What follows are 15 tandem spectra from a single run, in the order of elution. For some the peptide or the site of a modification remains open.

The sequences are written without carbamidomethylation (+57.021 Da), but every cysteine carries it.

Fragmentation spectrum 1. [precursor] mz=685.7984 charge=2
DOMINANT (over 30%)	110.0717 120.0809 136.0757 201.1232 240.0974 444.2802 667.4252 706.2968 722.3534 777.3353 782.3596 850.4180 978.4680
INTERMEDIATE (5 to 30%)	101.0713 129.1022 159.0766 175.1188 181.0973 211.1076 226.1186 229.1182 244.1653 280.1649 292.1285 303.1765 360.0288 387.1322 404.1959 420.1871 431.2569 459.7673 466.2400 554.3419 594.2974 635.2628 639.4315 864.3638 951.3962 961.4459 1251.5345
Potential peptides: unidentified
Observed mass: 1369.582 Da
Some peaks fit a peptide that may have been co-isolated: EVYQQQQYGAR [z=2] - 175.1188 -> y1 | 229.1182 -> b2 | 303.1765 -> y3 | 466.2400 -> y4 | 594.2974 -> y5 | 722.3534 -> y6 | 850.4180 -> y7

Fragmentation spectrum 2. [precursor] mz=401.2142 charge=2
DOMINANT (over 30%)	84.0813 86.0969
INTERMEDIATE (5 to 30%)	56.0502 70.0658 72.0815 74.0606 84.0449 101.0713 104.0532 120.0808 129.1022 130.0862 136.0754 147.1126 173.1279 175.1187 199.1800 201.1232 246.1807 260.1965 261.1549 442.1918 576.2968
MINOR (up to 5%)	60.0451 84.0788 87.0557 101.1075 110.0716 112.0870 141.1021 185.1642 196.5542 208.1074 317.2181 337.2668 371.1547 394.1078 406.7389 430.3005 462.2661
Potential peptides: unidentified
Observed mass: 800.414 Da

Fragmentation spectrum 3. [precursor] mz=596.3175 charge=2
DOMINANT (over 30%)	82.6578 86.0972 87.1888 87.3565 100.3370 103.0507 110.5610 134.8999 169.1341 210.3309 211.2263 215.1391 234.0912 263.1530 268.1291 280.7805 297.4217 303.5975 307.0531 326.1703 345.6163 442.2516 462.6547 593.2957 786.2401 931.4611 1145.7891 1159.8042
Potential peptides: unidentified
Observed mass: 1190.620 Da

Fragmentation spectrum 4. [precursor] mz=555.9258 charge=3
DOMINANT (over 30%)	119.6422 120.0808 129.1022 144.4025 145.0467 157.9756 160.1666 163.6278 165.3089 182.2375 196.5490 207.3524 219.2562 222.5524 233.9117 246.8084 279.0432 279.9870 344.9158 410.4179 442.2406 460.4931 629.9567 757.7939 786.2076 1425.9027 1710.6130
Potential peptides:
- KGNYNCACKAGHTGK [low, 60%]
Observed mass: 1664.756 Da
Fragment matches: 129.1022 -> y1-18 | 442.2406 -> y4

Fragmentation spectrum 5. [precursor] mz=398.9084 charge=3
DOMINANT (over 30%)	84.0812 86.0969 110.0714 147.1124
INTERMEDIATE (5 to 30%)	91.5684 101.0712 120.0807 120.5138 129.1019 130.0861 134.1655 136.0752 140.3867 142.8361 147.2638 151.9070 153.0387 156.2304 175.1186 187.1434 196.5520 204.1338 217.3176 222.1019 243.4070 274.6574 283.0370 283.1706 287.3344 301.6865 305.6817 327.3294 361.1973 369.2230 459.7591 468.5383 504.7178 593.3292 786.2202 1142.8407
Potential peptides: unknown
Observed mass: 1193.703 Da

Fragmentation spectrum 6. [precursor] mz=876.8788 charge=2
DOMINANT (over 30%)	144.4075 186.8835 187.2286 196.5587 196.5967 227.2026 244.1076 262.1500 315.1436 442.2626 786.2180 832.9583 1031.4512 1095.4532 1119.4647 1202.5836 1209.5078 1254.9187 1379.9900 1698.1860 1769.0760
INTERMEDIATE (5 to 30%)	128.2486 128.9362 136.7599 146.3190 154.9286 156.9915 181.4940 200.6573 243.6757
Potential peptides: no confident match
Observed mass: 1751.743 Da

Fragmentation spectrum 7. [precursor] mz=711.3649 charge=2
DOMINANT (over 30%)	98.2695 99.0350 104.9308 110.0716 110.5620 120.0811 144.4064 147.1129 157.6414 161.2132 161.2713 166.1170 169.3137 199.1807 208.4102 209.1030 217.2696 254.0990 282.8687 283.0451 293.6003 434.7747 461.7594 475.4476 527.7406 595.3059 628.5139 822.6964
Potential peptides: unknown
Observed mass: 1420.715 Da

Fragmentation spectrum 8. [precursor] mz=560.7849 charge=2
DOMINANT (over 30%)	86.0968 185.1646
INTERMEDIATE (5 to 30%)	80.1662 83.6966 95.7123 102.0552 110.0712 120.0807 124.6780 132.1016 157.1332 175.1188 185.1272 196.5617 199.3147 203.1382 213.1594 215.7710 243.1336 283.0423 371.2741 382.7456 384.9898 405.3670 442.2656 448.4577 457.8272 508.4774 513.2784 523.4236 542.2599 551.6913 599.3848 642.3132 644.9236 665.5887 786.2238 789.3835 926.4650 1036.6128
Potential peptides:
- QRIDEFEAL [fairly high, 85%]
Observed mass: 1119.555 Da
Fragment matches: 86.0968 -> imm. L/I | 102.0552 -> imm. E | 120.0807 -> imm. F | 132.1016 -> y1 | 185.1272 -> y2-18 | 203.1382 -> y2 | 513.2784 -> b4 | 642.3132 -> b5 | 789.3835 -> b6

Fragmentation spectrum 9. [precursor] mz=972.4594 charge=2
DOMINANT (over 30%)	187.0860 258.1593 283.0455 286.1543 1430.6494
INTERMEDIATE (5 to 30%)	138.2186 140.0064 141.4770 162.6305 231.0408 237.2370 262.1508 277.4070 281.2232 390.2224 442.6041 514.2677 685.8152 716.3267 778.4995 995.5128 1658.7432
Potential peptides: no confident match
Observed mass: 1942.904 Da

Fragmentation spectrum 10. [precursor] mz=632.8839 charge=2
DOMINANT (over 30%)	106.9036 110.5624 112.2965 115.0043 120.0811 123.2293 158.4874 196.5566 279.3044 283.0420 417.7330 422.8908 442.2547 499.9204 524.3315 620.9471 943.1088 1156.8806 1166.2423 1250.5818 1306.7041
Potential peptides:
- RLSAKNALVHR [low, 60%]
Observed mass: 1263.753 Da
Fragment matches: 524.3315 -> y4

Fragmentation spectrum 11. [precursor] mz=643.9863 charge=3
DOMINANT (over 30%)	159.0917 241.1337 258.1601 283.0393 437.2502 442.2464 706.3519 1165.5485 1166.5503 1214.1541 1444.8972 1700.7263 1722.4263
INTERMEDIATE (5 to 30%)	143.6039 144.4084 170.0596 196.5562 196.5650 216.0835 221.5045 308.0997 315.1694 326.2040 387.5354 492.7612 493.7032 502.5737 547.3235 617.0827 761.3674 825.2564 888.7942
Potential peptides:
- WVLTAGHCIWPGDVYR [low, 60%]
Observed mass: 1928.937 Da
Fragment matches: 159.0917 -> imm. W | 258.1601 -> a2 | 437.2502 -> y3 | 706.3519 -> y6 | 1165.5485 -> y9 | 1166.5503 -> y9 isotope

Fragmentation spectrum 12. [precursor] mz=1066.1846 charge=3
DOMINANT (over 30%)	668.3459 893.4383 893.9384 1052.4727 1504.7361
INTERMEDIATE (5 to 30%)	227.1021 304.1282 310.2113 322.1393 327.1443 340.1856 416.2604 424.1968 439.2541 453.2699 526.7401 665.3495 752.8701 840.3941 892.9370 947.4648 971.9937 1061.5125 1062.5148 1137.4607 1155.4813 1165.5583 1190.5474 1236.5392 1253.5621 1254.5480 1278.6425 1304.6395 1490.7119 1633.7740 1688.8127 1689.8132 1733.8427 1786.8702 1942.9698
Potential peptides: no confident match
Observed mass: 3195.532 Da

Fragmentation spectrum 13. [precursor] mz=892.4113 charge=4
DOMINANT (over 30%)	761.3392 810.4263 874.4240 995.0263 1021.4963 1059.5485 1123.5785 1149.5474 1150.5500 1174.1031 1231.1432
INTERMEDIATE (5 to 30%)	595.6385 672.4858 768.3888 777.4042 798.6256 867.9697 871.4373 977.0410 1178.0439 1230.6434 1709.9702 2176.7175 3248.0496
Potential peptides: none found
Observed mass: 3565.616 Da

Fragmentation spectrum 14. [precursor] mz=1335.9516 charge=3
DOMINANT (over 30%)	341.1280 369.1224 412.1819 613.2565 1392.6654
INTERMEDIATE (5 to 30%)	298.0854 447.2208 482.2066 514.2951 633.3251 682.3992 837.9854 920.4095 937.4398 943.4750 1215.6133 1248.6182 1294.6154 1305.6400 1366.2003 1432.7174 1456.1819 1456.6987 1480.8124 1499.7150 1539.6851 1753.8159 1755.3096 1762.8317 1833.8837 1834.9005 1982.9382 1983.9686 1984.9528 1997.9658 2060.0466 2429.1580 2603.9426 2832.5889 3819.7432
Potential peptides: unknown
Observed mass: 4004.833 Da

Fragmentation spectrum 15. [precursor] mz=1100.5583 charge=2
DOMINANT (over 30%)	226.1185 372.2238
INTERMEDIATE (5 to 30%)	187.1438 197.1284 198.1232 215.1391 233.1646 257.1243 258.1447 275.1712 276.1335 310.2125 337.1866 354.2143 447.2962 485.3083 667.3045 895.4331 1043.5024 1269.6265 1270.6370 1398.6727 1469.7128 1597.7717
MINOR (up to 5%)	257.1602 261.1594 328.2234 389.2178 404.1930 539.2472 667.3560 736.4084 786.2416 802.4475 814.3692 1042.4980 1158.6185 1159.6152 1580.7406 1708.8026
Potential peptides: no peptide assigned
Observed mass: 2199.102 Da

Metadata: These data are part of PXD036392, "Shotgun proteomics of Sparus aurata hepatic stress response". Source organism: Sparus aurata. Conditions of this sample: material: liver; trial: net handling; time: 45 days. Digested with trypsin. These spectra were measured on Q Exactive.